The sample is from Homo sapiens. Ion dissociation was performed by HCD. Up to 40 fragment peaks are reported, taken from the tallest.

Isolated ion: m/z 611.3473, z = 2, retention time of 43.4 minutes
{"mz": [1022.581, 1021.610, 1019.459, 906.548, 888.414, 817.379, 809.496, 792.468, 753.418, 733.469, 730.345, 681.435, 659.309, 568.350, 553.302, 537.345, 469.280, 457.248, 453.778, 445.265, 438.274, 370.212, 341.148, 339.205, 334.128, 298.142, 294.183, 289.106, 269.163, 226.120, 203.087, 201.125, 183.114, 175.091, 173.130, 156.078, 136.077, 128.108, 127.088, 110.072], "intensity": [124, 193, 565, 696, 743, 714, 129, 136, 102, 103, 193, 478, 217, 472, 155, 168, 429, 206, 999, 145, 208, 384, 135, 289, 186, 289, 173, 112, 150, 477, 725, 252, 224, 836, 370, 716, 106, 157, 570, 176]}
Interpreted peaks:
110.072,immonium H
156.078,y_1
173.130,a_2
183.114,b_2-H2O
201.125,b_2
226.120,int. PQ
269.163,y_2
298.142,b_3-H2O
339.205,int. PQL
341.148,int. DPQ
370.212,y_3
438.274,int. PQLV
445.265,y_8-NH3^2
453.778,y_8^2
469.280,y_4
537.345,int. PQLVV
553.302,y_10-NH3^2
568.350,y_5
681.435,y_6
753.418,b_7
792.468,y_7-NH3
809.496,y_7
906.548,y_8
Candidate peptides:
1. VTDPQLVVTLH - 0.99
Formula: C55H92N14O17
Monoisotopic mass: 1220.6765 Da
Share of listed intensity explained: 56%
Bonds covered: 9 of 10
Source protein: Platelet-derived growth factor receptor beta (PDGFRB, P09619)